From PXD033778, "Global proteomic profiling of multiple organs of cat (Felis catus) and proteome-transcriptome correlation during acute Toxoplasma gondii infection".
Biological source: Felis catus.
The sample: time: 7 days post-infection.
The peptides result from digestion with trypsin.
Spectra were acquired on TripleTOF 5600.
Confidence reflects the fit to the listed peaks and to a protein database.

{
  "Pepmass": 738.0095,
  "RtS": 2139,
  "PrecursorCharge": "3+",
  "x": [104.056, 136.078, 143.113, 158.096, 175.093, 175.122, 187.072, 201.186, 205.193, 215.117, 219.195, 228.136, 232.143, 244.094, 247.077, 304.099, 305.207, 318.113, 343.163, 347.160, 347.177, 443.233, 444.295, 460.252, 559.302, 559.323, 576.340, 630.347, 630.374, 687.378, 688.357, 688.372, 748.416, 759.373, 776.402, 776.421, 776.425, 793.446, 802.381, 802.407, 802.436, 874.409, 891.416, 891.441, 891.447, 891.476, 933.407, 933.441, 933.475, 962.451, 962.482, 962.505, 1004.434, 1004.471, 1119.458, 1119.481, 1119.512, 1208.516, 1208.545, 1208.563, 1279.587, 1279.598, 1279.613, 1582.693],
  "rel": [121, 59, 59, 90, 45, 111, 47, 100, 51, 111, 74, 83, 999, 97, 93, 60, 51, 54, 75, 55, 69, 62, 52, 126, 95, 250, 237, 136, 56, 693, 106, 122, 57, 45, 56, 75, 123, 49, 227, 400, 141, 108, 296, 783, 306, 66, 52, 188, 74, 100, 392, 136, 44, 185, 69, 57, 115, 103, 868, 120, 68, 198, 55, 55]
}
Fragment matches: 175.12 (y1 +R), 232.14 (y2 +G), 460.25 (y4 +LD), 559.32 (y5 +V), 630.35 (y6 +A), 687.38 (y7 +G), 802.41 (y8 +D), 933.44 (y9 +M), 1004.47 (y10 +A), 1119.51 (y11 +D), 576.34 (b2 +[iTRAQ8plex]-RD), 776.42 (b4 +AE), 891.45 (b5 +D), 962.48 (b6 +A), 1208.55 (b8 +MD), 1279.59 (b9 +A), 1582.69 (b12 +MDG), 215.12 (y2-NH3), 443.23 (y4-NH3), 874.41 (b5-NH3), 187.07 (internal DA), 228.14 (internal GAV), 244.09 (internal DGA), 247.08 (internal MD), 318.11 (internal DAM), 343.16 (internal DGAV)
Proposed peptide: [iTRAQ8plex]-RDAEDAMDAMDGAVLDGR
Confidence: 0.99
Precursor error: -6.1 ppm; Explained intensity: 59%; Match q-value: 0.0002; Source protein: Serine/arginine-rich splicing factor 2 (SRSF2, A0ABI7Z0P2); Location: 66-83; Observed mass: 2211.007 Da